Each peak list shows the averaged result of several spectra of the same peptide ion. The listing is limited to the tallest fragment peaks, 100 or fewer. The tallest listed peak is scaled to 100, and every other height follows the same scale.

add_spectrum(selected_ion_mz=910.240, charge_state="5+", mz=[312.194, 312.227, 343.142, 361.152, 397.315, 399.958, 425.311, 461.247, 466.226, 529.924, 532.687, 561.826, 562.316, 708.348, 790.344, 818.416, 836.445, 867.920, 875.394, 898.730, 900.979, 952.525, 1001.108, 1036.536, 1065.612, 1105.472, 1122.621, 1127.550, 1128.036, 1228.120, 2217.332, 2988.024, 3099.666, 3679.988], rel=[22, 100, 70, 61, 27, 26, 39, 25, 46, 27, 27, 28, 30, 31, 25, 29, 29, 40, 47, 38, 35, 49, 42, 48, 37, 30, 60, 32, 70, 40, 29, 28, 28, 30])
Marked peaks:
m/z 466.226: y7^2+
m/z 529.924: y13^3+
m/z 867.920: y14^2+ +F
m/z 898.730: y24^3+
m/z 312.227: b3 +LVV
m/z 425.311: b4 +L
m/z 952.525: b10
m/z 1065.612: b11 +I
m/z 1122.621: b12 +G
m/z 397.315: a4
First choice: LVVLGGPAMNIGLGGGAASSMASGQSDADLDFASVQRDNPEMERR 0.60; alternatively another sequence or form 0.40

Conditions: The specimen is from Escherichia coli. The technique used to fragment the peptides was HCD.